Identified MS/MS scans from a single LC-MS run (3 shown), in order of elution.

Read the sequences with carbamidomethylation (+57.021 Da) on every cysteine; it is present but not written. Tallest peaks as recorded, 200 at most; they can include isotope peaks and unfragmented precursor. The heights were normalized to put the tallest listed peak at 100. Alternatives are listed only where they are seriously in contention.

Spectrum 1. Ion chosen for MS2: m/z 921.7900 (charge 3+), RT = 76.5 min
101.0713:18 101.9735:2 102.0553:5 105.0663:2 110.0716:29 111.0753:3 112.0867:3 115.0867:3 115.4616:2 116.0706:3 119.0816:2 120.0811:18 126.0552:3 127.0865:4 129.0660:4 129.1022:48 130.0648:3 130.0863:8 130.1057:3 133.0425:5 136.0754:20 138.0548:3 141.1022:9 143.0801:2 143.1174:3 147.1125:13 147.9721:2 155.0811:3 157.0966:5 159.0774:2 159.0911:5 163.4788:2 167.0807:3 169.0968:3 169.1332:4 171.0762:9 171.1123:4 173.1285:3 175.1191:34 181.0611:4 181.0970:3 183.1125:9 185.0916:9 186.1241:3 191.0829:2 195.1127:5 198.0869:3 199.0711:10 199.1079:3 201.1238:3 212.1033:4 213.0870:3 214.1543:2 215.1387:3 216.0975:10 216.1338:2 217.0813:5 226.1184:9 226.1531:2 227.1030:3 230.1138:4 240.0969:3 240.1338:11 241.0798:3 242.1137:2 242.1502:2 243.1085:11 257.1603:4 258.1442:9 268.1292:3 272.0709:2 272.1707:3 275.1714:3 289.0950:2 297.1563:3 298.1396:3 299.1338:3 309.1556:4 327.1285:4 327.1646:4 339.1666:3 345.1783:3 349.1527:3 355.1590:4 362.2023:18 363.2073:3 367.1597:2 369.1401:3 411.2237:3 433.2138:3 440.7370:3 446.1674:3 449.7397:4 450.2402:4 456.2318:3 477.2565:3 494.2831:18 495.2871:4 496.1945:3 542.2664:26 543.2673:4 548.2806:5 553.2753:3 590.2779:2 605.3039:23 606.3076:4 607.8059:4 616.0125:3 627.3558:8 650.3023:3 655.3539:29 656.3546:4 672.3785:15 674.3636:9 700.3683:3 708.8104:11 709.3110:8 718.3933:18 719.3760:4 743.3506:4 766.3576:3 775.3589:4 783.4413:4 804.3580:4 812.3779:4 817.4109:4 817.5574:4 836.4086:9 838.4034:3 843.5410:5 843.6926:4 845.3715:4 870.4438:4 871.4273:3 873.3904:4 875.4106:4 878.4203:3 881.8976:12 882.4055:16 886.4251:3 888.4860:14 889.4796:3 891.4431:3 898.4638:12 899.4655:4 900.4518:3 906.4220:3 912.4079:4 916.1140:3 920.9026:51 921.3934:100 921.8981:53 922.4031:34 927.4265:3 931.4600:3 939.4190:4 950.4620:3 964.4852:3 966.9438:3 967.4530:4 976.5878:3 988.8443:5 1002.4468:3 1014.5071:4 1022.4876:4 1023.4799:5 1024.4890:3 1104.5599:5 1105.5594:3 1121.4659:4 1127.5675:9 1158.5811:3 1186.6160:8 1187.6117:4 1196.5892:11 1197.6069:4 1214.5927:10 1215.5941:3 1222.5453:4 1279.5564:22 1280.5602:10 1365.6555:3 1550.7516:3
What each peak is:
| m/z | ion |
|---|---|
| 101.0713 | imm Q |
| 102.0553 | imm E |
| 112.0867 | imm R-NH3 |
| 129.1022 | y1-H2O+ |
| 130.0863 | y1-NH3+ |
| 130.1057 | y1-H2O+ iso1 |
| 133.0425 | imm C(cam) |
| 147.1125 | y1+ |
| 159.0911 | imm W |
| 257.1603 | y2-H2O+ |
| 258.1442 | y2-NH3+ |
| 275.1714 | y2+ |
| 345.1783 | y3-NH3+ |
| 362.2023 | y3+ |
| 363.2073 | y3+ iso1 |
| 440.7370 | b9-H2O++ |
| 446.1674 | int. PSTC |
| 449.7397 | b9++ |
| 542.2664 | b6+ |
| 543.2673 | b6+ iso1 |
| 548.2806 | y4+ |
| 605.3039 | y5+ |
| 606.3076 | y5+ iso1 |
| 607.8059 | b12++ |
| 627.3558 | a7+ |
| 655.3539 | b7+ |
| 656.3546 | b7+ iso1 |
| 700.3683 | y6-H2O+ |
| 718.3933 | y6+ |
| 766.3576 | y14-H2O++ |
| 775.3589 | y14++ |
| 783.4413 | b8+ |
| 888.4860 | y8+ |
| 898.4638 | b9+ |
| 899.4655 | b9+ iso1 |
| 916.1140 | precursor-NH3+++ |
| 966.9438 | b19++ |
| 967.4530 | b19++ iso1 |
| 1023.4799 | b20++ |
| 1104.5599 | y10+ |
| 1105.5594 | y10+ iso1 |
| 1127.5675 | b11+ |
| 1186.6160 | a12+ |
| 1187.6117 | a12+ iso1 |
| 1196.5892 | b12-H2O+ |
| 1214.5927 | b12+ |
| 1215.5941 | b12+ iso1 |
| 1365.6555 | y12+ |
What it could be:
1. RGAGAELKDTQSPSTCSEGLLGWSQK (very likely, 90%)
Chemical formula: C115H187N35O42S; Error: +6.8 ppm; Cleavages seen: 16 of 25; Protein match: 182 kDa tankyrase-1-binding protein (TNKS1BP1, Q9C0C2); Protein positions: 701-726; Organism: Homo sapiens

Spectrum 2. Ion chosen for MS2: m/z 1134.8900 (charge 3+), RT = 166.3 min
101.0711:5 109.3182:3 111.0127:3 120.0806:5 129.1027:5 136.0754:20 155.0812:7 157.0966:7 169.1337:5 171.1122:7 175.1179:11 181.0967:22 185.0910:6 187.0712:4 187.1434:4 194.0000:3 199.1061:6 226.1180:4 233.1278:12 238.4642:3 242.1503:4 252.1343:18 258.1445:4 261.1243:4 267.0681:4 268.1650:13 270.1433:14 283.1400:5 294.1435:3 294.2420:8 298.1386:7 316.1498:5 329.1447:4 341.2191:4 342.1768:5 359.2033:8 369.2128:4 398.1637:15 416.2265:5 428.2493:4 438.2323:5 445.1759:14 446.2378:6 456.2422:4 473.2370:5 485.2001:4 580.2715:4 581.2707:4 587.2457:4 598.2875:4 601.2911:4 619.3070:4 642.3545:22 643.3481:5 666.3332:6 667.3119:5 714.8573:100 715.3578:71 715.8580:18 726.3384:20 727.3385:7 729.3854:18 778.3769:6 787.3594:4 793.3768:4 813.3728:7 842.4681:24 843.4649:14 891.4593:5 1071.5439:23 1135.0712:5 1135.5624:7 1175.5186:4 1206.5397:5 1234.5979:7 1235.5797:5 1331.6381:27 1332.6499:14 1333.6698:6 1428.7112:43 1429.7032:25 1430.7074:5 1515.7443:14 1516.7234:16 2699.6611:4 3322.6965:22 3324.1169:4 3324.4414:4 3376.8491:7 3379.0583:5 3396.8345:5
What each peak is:
| m/z | ion |
|---|---|
| 101.0711 | imm Q |
| 136.0754 | imm Y |
| 155.0812 | int. PG |
| 157.0966 | int. SP-CO |
| 171.1122 | int. GL |
| 175.1179 | y1+ |
| 181.0967 | int. PT-H2O |
| 185.0910 | int. SP |
| 199.1061 | int. PT |
| 226.1180 | int. QP |
| 233.1278 | int. PY-CO |
| 242.1503 | int. LQ |
| 252.1343 | int. PTA-H2O |
| 258.1445 | int. AVS |
| 261.1243 | int. PY |
| 268.1650 | int. PGL |
| 270.1433 | int. PTA |
| 283.1400 | int. PGQ |
| 298.1386 | int. DSL-H2O |
| 316.1498 | int. DSL |
| 329.1447 | b4+ |
| 342.1768 | y3-NH3+ |
| 359.2033 | y3+ |
| 369.2128 | int. PTAV |
| 398.1637 | int. PGQD |
| 446.2378 | y4+ |
| 456.2422 | int. PTAVS |
| 485.2001 | int. PGQDS |
| 587.2457 | int. PPYGGD |
| 619.3070 | int. PGLYTS |
| 642.3545 | y6+ |
| 666.3332 | y13++ |
| 714.8573 | y14++ |
| 715.3578 | y14++ iso1 |
| 715.8580 | y14++ iso2 |
| 729.3854 | y7+ |
| 793.3768 | b8+ |
| 842.4681 | y8+ |
| 843.4649 | y8+ iso1 |
| 1071.5439 | y11+ |
| 1234.5979 | y12+ |
| 1331.6381 | y13+ |
| 1332.6499 | y13+ iso1 |
| 1428.7112 | y14+ |
| 1429.7032 | y14+ iso1 |
| 1430.7074 | y14+ iso2 |
| 1515.7443 | y15+ |
What it could be:
1. SSPGLYTSPGQDSLQPTAVSPPYGGDISPVSPSR with an M+1 precursor (very likely, 90%)
Chemical formula: C148H229N39O53; Cleavages seen: 13 of 33; Protein match: Synaptopodin (SYNPO, Q8N3V7); Protein positions: 863-896; Organism: Homo sapiens

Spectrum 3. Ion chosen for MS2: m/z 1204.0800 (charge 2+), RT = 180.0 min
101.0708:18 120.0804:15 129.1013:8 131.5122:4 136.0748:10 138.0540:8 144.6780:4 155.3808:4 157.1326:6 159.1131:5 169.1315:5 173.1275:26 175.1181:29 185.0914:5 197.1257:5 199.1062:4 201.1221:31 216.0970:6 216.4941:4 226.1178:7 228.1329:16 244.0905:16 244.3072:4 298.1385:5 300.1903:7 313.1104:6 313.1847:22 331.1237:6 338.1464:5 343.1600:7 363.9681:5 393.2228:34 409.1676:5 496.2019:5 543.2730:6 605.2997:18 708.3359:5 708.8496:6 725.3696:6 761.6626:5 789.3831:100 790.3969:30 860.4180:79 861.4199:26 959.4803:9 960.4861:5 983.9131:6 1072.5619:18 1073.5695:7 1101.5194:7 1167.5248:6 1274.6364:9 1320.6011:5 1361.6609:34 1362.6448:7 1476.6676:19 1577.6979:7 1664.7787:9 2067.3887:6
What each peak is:
| m/z | ion |
|---|---|
| 101.0708 | imm Q |
| 120.0804 | imm F |
| 173.1275 | a2+ |
| 175.1181 | y1+ |
| 185.0914 | int. PS |
| 201.1221 | b2+ |
| 216.0970 | int. QD-CO |
| 228.1329 | int. VQ |
| 244.0905 | int. QD |
| 300.1903 | b3+ |
| 313.1104 | int. QDS-H2O |
| 331.1237 | int. QDS |
| 343.1600 | int. VQD |
| 393.2228 | y3+ |
| 543.2730 | b5+ |
| 605.2997 | y5+ |
| 725.3696 | b7-H2O+ |
| 789.3831 | y7+ |
| 860.4180 | y8+ |
| 861.4199 | y8+ iso1 |
| 959.4803 | y9+ |
| 960.4861 | y9+ iso1 |
| 1072.5619 | y10+ |
| 1073.5695 | y10+ iso1 |
| 1274.6364 | y12+ |
| 1361.6609 | y13+ |
| 1476.6676 | y14+ |
| 1664.7787 | y16+ |
What it could be:
1. SLVQDSLSTN(+0.98)SSDLVAPSPDAFR (near certain, 99%)
Chemical formula: C102H163N27O40; Error: -4.0 ppm; Cleavages seen: 14 of 22; Protein match: TP53-binding protein 1 (TP53BP1, Q12888); Protein positions: 349-371; Organism: Homo sapiens

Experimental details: The sample is from Homo sapiens. Systematic proteome study of primary human endothelial cells and fibroblasts activated with interleukin 1-beta, fractionated into secreted, cytoplasmic and nuclear proteins to define cell type-specific inflammatory signatures. This dataset holds the nuclear protein fraction of stimulated endothelial cells (HUVEC). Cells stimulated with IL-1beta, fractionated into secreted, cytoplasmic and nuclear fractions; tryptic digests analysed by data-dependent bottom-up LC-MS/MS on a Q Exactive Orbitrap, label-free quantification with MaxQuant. Cleaved with trypsin. Fragmentation used: HCD.